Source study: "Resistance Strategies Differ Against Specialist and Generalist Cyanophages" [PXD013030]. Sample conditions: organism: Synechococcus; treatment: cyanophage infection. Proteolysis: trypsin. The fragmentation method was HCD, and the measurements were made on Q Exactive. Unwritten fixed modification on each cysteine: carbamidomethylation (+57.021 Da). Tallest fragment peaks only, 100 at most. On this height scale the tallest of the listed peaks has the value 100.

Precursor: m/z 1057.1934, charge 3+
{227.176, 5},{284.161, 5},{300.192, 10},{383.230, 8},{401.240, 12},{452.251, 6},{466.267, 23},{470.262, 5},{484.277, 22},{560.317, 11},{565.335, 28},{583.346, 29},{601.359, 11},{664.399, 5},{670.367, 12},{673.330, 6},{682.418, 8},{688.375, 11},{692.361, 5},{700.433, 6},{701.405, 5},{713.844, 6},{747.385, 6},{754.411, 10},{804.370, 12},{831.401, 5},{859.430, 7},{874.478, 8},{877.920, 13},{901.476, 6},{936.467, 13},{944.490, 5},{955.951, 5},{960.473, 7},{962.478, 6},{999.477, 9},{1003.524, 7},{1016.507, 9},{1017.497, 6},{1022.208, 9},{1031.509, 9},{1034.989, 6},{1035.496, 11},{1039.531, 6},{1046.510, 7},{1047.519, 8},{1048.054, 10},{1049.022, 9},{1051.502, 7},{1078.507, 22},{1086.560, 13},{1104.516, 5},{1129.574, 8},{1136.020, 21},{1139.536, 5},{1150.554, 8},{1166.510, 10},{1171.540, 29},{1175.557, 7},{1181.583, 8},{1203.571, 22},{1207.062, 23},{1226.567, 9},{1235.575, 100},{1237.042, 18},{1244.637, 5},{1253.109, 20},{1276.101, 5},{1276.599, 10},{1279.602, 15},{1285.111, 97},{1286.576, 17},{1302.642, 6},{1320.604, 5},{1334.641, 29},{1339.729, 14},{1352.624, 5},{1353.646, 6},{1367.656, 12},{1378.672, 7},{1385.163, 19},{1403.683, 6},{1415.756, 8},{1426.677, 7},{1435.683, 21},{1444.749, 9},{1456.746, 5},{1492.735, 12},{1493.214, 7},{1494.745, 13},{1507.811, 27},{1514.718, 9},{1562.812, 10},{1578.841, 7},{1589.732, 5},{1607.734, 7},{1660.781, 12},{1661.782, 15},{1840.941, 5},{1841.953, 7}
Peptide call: SVITTVVGAADSASRFPSASDM[+15.9949]ESVQGSIQR (prob. 90%)
Chemical formula: C131H217N39O50S | Backbone bonds with an ion: 20 of 30 | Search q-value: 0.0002 | Precursor neutral mass: 3168.558 Da
Interpreted peaks:
* 1235.575 = y24++
* 1285.111 = y25++
* 1171.540 = y22++
* 583.346 = b6-H2O
* 1334.641 = y26++
* 1207.062 = y23++
* 484.277 = b5-H2O
* 1078.507 = y20++
* 1203.571 = y24-CH4SO++
* 1136.020 = y21++
* 1435.683 = y28++
* 1253.109 = y25-CH4SO++
* 1385.163 = y27++
* 1086.560 = y10-CH4SO
* 877.920 = y16++
* 670.367 = y6-H2O
* 401.240 = b4
* 804.370 = y15++
* 601.359 = b6
* 688.375 = y6
* 1035.496 = y19++ isotope
* 560.317 = y5
* 300.192 = b3
* 1562.812 = b16
* 1276.599 = y25-NH3++
* 999.477 = y18++
* 1226.567 = y24-H2O++
* 1150.554 = y10
* 383.230 = b4-H2O
* 682.418 = b7-H2O
* 874.478 = y8
* 1415.756 = b15
* 1607.734 = y15
* 1426.677 = y28-H2O++
* 1051.502 = precursor-NH3+++
* 1003.524 = y9
* 1046.510 = y20-CH4SO++
* 1403.683 = y28-CH4SO++
* 1034.989 = y19++
* 700.433 = b7
* 1302.642 = y26-CH4SO++
* 1276.101 = y25-H2O++
* 944.490 = b20-NH3++
* 1589.732 = y15-H2O
* 955.951 = y17++
* 1139.536 = b23-H2O++
* 1352.624 = y12